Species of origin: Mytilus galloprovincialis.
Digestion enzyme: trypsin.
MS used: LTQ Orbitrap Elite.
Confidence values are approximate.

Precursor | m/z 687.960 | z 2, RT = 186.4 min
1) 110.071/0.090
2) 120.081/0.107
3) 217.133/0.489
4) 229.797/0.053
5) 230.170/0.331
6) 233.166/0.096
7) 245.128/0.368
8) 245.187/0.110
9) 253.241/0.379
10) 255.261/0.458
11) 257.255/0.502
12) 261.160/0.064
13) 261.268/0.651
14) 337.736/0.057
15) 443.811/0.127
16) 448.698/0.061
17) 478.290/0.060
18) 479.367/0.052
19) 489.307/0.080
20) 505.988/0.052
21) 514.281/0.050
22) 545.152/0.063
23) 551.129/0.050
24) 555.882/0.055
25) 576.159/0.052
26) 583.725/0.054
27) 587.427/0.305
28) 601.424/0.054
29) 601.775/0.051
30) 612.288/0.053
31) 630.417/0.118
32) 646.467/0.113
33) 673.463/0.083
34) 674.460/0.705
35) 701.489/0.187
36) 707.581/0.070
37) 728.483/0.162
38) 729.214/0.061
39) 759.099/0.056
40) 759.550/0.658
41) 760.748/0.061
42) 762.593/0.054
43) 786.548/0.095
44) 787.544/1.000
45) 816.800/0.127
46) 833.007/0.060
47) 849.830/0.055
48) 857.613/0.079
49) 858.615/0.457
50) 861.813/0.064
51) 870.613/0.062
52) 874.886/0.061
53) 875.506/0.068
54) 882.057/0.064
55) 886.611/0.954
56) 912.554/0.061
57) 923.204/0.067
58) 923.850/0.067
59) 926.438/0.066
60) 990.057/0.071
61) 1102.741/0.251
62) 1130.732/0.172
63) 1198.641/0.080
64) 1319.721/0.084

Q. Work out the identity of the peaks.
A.
787.544,b3
886.611,b4
674.460,b2
759.550,a3
858.615,a4
230.170,whole tag
587.427,b1
1102.741,a6
1130.732,b6
443.811,b4++
646.467,a2
245.187,y2
120.081,F immonium
489.307,y4

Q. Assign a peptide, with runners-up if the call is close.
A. [TMT6plex]-K[TMT6plex]SIVPFLL
Confidence: 95%

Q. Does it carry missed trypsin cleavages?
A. 1 in total, after K1.

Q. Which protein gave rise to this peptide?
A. very-long-chain enoyl-CoA reductase (MGAL_10B072450, A0A8B6GZ97), residues 334 to 341.

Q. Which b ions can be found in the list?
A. b1, b2, b3, b4 and b6.